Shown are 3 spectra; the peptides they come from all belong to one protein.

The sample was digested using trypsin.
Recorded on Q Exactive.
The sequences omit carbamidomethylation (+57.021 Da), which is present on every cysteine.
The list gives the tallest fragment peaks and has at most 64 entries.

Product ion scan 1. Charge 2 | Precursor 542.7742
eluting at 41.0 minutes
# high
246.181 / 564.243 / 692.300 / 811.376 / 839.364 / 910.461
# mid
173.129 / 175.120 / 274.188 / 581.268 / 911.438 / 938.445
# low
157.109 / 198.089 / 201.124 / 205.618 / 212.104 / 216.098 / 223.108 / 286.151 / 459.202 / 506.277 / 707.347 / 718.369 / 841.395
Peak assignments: 246.18 y2 +VK, 286.15 b2 +RE, 564.24 b4 +YD, 692.30 b5 +Q, 839.36 b6 +F, 938.45 b7 +V, 811.38 a6
Putative IDs:
- REYDQFVK, 99%

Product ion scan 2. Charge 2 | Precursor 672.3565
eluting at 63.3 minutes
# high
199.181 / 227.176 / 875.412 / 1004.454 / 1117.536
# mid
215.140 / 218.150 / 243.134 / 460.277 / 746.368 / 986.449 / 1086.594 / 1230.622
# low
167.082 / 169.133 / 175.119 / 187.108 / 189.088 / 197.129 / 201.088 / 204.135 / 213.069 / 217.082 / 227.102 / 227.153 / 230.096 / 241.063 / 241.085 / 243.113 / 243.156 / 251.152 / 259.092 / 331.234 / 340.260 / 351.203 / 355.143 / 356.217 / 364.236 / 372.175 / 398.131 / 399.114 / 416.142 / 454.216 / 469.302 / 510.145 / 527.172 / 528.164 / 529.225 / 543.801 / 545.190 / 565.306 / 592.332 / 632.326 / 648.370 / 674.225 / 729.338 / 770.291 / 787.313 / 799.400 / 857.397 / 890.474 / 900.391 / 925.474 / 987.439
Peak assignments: 218.15 y2 +AK, 331.23 y3 +I, 460.28 y4 +E, 632.33 y6 +GD, 746.37 y7 +N, 875.41 y8 +E, 1004.45 y9 +E, 1117.54 y10 +L, 1230.62 y11 +L, 227.18 b2 +IL, 340.26 b3 +L, 469.30 b4 +E, 729.34 y7-NH3, 857.40 y8-H2O, 986.45 y9-H2O, 199.18 a2, 215.14 internal-LE-CO, 243.13 internal-LE, 259.09 internal-EE, 356.22 internal-LLE, 372.18 internal-LEE, 416.14 internal-ENGD
Putative IDs:
- ILLEENGDEIAK, 99%

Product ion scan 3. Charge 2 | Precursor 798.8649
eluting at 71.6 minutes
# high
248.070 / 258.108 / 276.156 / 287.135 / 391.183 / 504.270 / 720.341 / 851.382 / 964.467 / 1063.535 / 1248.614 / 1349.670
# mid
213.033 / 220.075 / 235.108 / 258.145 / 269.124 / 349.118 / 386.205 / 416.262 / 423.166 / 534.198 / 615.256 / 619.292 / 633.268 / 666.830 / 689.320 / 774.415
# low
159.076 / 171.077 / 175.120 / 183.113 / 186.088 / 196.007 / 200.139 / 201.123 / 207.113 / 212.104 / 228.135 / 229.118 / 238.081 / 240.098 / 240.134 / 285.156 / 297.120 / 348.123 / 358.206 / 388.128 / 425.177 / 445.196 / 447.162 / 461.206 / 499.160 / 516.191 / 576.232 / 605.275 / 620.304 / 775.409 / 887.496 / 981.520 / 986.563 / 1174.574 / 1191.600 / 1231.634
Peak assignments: 276.16 y2 +EK, 391.18 y3 +D, 504.27 y4 +L, 619.29 y5 +D, 720.34 y6 +T, 851.38 y7 +M, 964.47 y8 +I, 1063.54 y9 +V, 1191.60 y10 +Q, 1248.61 y11 +G, 1349.67 y12 +T, 248.07 b2 +SC, 349.12 b3 +T, 534.20 b5 +GQ, 633.27 b6 +V, 258.15 y2-H2O, 1174.57 y10-NH3, 388.13 b4-H2O, 516.19 b5-H2O, 615.26 b6-H2O, 220.08 a2, 605.28 a6, 159.08 internal-TG, 186.09 internal-GQ, 200.14 internal-QV-CO, 201.12 internal-DL-CO, 228.14 internal-QV, 229.12 internal-DL, 269.12 internal-TGQ-H2O, 285.16 internal-GQV, 287.14 internal-TGQ, 348.12 internal-MTD, 386.21 internal-TGQV, 445.20 internal-TDLD, 461.21 internal-IMTD
Putative IDs:
- SCTGQVIMTDLDEK, 99%
Another precursor seems to contribute: YAETGSVISVGDGIAR/2 at m/z 797.91, with 175.12 y1, 235.11 b2, 416.26 y4, 774.42 y8, 887.50 y9, 986.56 y10

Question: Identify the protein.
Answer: SSD domain-containing protein (THAPSDRAFT_21161, B8BTM9, Thalassiosira pseudonana).

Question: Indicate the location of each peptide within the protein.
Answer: ILLEENGDEIAK (651-662), REYDQFVK (912-919), SCTGQVIMTDLDEK (931-944).

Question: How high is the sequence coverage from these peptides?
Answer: 34 of its 1118 residues (3%).